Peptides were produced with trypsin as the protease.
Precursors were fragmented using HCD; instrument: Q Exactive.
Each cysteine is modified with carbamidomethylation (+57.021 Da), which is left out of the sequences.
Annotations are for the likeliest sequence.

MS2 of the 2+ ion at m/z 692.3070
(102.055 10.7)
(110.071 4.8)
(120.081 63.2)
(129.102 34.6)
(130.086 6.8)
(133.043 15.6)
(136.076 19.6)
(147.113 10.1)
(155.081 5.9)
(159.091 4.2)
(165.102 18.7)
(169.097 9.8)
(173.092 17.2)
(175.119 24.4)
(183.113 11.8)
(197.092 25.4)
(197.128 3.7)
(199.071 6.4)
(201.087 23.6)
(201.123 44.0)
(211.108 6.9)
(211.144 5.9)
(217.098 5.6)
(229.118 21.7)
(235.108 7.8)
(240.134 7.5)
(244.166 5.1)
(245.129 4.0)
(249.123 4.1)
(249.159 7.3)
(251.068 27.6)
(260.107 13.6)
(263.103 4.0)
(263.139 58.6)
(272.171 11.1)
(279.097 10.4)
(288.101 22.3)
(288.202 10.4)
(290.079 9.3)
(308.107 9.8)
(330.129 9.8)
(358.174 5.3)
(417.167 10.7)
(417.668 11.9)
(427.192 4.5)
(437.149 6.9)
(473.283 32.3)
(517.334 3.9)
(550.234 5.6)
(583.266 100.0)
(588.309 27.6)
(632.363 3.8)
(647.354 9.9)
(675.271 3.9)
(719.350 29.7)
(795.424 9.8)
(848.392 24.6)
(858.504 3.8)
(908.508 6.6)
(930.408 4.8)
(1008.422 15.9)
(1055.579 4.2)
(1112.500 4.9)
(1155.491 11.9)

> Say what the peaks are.
175.12 is y1, 288.20 is y2, 473.28 is y4, 588.31 is y5, 719.35 is y6, 848.39 is y7, 1008.42 is y8, 1155.49 is y9, 229.12 is b2, 211.11 is b2-H2O, 358.17 is b3-H2O, 102.06 is a1, 201.12 is a2, 437.15 is int. FCE, 120.08 is imm. F, 133.04 is imm. C(cam)

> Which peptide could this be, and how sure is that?
EVFCEMN(deam)GQLR
Certainty: very strong
Close rivals: -

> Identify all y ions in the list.
y1, y2, y4, y5, y6, y7, y8 and y9.

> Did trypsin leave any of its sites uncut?
No missed cleavages.

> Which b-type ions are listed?
b2.

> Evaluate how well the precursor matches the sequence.
Taking 692.3052 as the calculated m/z, the error equals +2.6 ppm.